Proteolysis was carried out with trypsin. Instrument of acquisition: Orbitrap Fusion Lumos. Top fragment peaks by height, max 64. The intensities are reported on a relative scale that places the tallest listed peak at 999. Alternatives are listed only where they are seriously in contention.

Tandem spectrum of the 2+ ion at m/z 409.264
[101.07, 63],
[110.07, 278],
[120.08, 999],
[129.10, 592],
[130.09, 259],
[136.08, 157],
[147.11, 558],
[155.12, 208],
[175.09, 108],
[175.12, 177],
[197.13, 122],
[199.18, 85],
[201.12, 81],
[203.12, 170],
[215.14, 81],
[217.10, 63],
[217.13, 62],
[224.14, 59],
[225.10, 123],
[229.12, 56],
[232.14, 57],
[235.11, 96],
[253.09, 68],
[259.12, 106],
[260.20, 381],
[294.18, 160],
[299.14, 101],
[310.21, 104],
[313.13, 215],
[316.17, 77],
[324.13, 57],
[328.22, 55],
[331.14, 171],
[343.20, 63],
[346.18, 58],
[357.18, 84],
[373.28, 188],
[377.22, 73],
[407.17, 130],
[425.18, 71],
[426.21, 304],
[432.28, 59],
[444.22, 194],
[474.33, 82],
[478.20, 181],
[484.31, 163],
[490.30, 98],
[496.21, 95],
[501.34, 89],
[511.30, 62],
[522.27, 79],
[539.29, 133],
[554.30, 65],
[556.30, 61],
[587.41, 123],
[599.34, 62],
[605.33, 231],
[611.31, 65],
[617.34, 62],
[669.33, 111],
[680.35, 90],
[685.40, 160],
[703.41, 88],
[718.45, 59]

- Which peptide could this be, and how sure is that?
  {"VMITLLK": "99%"}

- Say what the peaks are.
  y1-H2O = 129.10; y1-NH3 = 130.09; y1 = 147.11; a2 = 203.12; y2 = 260.20; y3 = 373.28; y4 = 474.33; y5 = 587.41; y6 = 718.45

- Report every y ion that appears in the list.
  y1, y2, y3, y4, y5 and y6.

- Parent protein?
  Mitochondrial carrier protein (g.7694, A0A1B6ELA9, Cuerna arida), residues 46 to 52 (shared; other genes: 2).